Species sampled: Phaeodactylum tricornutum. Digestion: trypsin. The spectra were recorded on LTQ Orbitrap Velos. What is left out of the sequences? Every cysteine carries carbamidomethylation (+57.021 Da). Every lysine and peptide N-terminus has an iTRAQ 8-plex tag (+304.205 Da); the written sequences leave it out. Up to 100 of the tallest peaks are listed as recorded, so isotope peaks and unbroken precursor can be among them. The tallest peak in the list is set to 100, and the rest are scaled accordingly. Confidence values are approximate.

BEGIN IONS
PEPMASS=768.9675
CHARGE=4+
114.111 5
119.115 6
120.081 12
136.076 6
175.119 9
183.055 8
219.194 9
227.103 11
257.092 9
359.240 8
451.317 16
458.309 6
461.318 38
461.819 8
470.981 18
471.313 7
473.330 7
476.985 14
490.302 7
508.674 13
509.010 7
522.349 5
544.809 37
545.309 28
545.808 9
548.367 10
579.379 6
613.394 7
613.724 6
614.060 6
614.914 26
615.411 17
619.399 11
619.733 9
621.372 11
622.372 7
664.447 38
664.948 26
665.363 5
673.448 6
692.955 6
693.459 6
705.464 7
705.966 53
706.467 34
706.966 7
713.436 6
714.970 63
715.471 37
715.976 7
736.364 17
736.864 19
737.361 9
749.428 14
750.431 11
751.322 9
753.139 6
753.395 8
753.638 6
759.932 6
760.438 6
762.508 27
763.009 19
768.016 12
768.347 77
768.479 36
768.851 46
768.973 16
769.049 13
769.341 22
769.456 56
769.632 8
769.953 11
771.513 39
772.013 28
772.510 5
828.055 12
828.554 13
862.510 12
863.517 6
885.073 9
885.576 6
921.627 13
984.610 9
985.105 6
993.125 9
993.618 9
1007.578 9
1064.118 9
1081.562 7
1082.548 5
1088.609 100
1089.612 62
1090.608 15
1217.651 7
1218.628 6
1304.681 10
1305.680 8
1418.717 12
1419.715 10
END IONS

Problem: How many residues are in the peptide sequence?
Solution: Its length is 22 residues.

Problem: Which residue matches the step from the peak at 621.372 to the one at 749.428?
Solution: Observed difference: 128.056. Matching residue: glutamine (Q). Residue mass: 128.059.

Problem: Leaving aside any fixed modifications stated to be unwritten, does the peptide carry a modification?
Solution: No, none to report.

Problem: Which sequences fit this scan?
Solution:
1) KLAPPLVTLLNSEPEIQYVALR (99%)

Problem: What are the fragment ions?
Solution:
1088.609  y9
714.970  b8^2+
1089.612  y9 isotope
705.966  b8-H2O^2+
771.513  b9^2+
461.318  b3^2+
664.447  b7^2+
715.471  b8^2+ isotope
544.809  y9^2+
706.467  b8-H2O^2+ isotope
772.013  b9^2+ isotope
545.309  y9^2+ isotope
762.508  b9-H2O^2+
614.914  b6^2+
664.948  b7^2+ isotope
763.009  b9-H2O^2+ isotope
615.411  b6^2+ isotope
1090.608  y9 2nd isotope
749.428  y6
828.554  b10^2+ isotope
921.627  b3
1418.717  y12
862.510  y7
828.055  b10^2+
621.372  y5
750.431  y6 isotope
227.103  int EP
1304.681  y11
1419.715  y12 isotope
993.618  b13^2+ isotope
885.073  b11^2+
175.119  y1
545.808  y9^2+ 2nd isotope
984.610  b13-NH3^2+
993.125  b13^2+
1305.680  y11 isotope
461.819  b3^2+ isotope
359.240  y3
622.372  y5 isotope
715.976  b8^2+ 2nd isotope
1217.651  y10
706.966  b8-H2O^2+ 2nd isotope
885.576  b11^2+ isotope
136.076  immonium Y
985.105  b13-NH3^2+ isotope
863.517  y7 isotope
458.309  y4
119.115  reporter ion
772.510  b9^2+ 2nd isotope
114.111  reporter ion

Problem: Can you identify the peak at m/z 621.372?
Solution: The signal at m/z 621.372 is annotated y5: the last 5 residues (YVALR), charge 1+.

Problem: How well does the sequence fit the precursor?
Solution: Referenced to the computed m/z of 768.9625, the error is +6.5 ppm.

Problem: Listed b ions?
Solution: b3, b6, b7, b8, b9, b10, b11 and b13.